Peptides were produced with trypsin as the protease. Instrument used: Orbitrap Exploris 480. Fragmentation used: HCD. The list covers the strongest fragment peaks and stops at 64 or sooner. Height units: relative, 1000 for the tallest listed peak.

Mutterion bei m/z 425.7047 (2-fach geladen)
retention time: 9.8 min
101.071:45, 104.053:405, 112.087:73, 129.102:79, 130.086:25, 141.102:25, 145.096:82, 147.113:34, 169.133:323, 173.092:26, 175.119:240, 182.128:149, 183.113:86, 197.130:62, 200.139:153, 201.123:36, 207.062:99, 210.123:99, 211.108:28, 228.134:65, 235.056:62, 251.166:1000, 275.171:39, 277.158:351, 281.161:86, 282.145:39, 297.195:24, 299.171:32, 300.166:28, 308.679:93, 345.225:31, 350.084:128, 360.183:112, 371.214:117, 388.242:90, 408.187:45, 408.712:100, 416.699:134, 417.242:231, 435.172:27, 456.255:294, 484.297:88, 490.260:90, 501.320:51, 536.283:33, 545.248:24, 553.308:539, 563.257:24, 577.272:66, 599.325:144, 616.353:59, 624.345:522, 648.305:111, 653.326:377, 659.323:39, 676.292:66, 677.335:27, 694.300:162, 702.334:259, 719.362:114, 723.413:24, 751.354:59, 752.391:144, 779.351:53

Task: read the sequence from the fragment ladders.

The precursor's neutral mass is 849.395 Da, given m/z 425.7047 and charge 2+.

y series, read from the C-terminus, beginning at water plus a proton (19.018):
y1 175.119: +156.101 = R
y3 388.242: +213.123 = a gap that fits G + R, or N + V (order open)
y4 501.320: +113.078 = L/I
y5 616.353: +115.033 = D
y6 719.362: +103.009 = C
Step from the last y ion to MH+: 131.04 = M

Series: b; read from: N-terminus; start: a proton (1.007):
b2 235.056: +234.049 = a gap that fits C + M, or M(+15.99) + S (order open)
b3 350.084: +115.028 = D
b? 676.292: +326.208 = a stretch of undetermined residues
MH+ minus water minus the last b ion: 156.10 = R

Together the steps give MCDL[213.123]R, with each open stretch written as its mass. L = Leu or Ile.

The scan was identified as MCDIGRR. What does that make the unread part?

GR weighs 213.123, for the gap of 213.123.
Total: 849.395 Da calculated, 849.395 Da from the precursor.

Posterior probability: 99%
Annotation: 251.17 [y4²⁺], 104.05 [immonium M], 702.33 [y6-NH3], 175.12 [y1], 599.33 [y5-NH3], 416.70 [p-H2O²⁺], 350.08 [b3], 371.21 [y3-NH3], 719.36 [y6], 360.18 [y6²⁺], 207.06 [a2], 308.68 [y5²⁺], 388.24 [y3], 484.30 [y4-NH3], 112.09 [immonium R-NH3], 676.29 [b6], 235.06 [b2], 616.35 [y5], 501.32 [y4], 300.17 [y5-NH3²⁺]
Probable co-eluting peptide: QVAPPSPR (2+), giving 228.13 [b2], 299.17 [b3], 456.26 [y4], 553.31 [y5], 624.35 [y6], 723.41 [y7]